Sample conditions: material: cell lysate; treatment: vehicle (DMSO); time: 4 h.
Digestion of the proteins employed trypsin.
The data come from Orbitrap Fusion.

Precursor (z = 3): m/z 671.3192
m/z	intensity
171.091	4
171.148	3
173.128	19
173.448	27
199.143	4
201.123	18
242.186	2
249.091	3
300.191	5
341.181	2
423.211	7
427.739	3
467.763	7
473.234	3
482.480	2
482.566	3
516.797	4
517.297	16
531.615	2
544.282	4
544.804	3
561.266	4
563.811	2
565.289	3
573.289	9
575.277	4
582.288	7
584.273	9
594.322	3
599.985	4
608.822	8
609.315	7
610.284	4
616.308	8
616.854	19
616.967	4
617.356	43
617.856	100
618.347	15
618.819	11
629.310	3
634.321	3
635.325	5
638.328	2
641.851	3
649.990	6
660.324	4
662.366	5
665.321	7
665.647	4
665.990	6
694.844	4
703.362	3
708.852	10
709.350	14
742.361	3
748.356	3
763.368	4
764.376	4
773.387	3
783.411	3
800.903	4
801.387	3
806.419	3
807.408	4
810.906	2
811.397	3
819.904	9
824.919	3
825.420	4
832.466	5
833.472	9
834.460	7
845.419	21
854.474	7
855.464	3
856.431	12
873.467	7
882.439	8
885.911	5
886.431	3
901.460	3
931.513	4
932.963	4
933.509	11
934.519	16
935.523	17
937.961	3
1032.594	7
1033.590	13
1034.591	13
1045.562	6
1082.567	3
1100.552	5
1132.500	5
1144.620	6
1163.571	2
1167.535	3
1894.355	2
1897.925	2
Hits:
1. M[+15.9949]TDFIKKGDDPNTAWEK (prob. 90%)
Chemical formula: C88H134N22O30S
Precursor error: +0.0 ppm
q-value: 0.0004
Assignments: y5 634.32, y6 748.36, y7 845.42, y7^2 423.21, y10 1132.50, y12^2 694.84, y14^2 824.92, y15^2 882.44, y16^2 932.96, b2 249.09, b10 1167.54, b10^2 584.27, y5-18 616.31, prec-64^3 649.99, prec-18^3 665.32, prec-17^3 665.65, y14^2 13C 825.42